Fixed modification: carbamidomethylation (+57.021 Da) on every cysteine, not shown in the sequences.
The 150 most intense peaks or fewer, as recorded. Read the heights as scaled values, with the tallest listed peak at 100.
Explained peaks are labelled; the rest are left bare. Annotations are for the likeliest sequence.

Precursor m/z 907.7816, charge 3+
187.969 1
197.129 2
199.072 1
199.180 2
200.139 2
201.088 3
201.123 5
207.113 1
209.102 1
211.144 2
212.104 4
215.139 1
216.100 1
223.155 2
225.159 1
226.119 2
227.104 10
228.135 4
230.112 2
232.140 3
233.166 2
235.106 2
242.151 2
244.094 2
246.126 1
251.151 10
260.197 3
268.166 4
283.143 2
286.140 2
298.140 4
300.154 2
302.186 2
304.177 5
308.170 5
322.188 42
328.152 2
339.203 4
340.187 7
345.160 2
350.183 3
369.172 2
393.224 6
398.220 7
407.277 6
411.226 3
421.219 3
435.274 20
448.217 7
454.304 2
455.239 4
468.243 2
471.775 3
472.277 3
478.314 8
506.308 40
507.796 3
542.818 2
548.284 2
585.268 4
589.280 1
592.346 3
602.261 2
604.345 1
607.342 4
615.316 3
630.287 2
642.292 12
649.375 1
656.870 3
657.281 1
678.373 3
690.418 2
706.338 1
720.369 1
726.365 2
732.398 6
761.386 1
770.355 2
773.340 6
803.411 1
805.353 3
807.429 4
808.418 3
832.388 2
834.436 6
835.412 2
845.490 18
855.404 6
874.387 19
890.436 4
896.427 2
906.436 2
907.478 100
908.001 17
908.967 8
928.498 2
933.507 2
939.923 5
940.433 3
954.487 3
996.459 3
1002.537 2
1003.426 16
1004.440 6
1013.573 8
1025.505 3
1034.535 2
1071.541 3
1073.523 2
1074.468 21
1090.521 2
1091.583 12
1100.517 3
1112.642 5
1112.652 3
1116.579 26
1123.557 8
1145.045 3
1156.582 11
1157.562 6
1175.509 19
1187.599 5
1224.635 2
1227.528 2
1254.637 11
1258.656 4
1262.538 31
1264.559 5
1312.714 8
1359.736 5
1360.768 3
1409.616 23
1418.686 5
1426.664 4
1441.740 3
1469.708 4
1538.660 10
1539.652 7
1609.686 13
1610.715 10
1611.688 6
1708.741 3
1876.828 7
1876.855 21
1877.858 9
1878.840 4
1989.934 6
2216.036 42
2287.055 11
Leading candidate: unassigned
Precursor neutral mass: 2720.323 Da

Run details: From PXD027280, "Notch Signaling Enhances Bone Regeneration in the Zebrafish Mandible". Sample source (organism): Danio rerio. Digestion protease: trypsin. Instrument = Q Exactive HF. Note that fragments of known charge are reported as if singly charged.